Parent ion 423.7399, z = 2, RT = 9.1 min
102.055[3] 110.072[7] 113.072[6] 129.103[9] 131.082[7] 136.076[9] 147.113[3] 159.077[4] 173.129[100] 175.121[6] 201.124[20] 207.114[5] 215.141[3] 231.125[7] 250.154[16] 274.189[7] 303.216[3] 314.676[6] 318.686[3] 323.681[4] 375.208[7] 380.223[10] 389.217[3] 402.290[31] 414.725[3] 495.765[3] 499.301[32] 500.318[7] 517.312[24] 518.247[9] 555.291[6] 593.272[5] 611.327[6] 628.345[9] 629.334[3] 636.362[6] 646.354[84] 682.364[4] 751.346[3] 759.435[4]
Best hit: SLEDVRK [0.99]
Mods: none; Chemical formula: C35H63N11O13; Precursor error: +5.4 ppm; Share of listed intensity explained: 68%; Bonds covered: 5 of 6; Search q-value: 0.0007; Protein match: DNA-binding transcriptional regulator, XRE-family HTH domain (SAMN02745219_02673, A0A1M6JQU1); Position in protein: 2-8; Order not fixed by the main ion series: D4-V5
Peak assignments: [(147.113, "y1"), (303.216, "y2"), (517.312, "y4"), (646.354, "y5"), (323.681, "y5(2+)"), (759.435, "y6"), (380.223, "y6(2+)"), (201.124, "b2"), (129.103, "y1-H2O"), (499.301, "y4-H2O"), (250.154, "y4-H2O(2+)"), (628.345, "y5-H2O"), (629.334, "y5-NH3"), (314.676, "y5-H2O(2+)"), (173.129, "a2"), (102.055, "imm E")]

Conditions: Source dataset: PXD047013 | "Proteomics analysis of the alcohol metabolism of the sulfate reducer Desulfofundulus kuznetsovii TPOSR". This sample is of Desulfofundulus sp. TPOSR origin. Digestion of the proteins employed trypsin. The spectra come from Orbitrap Exploris 480, and fragmentation was by HCD.